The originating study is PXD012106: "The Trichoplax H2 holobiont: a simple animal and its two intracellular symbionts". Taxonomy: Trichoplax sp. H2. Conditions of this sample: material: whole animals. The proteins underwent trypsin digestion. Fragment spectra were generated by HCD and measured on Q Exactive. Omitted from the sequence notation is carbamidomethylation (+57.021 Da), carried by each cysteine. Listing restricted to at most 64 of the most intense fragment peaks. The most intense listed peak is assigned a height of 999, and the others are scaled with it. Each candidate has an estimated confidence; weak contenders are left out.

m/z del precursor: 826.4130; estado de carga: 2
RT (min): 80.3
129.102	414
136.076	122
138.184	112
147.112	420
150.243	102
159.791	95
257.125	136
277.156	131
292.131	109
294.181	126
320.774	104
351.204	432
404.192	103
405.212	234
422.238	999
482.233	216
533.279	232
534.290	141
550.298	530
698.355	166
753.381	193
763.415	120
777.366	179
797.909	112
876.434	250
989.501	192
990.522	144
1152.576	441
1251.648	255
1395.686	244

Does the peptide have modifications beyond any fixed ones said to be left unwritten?
No reportable modification.

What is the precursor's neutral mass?
The calculation (m/z − 1.00728) × 2 returns 1650.811 Da.

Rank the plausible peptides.
GAQGSVYLVEDKEEK
ID confidence: near certain

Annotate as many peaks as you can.
129.10 y1-H2O
136.08 Y immonium
147.11 y1
257.13 b3
277.16 internal YL
482.23 b6-H2O
698.36 y12 2+
753.38 y13-H2O 2+
777.37 y6
797.91 y14 2+
876.43 y7
989.50 y8
1152.58 y9
1251.65 y10
1395.69 y12

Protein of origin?
Serine/threonine kinase-like domain-containing protein STKLD1 (TRIADDRAFT_63635, B3RNI9, Trichoplax adhaerens), residues 13 to 27.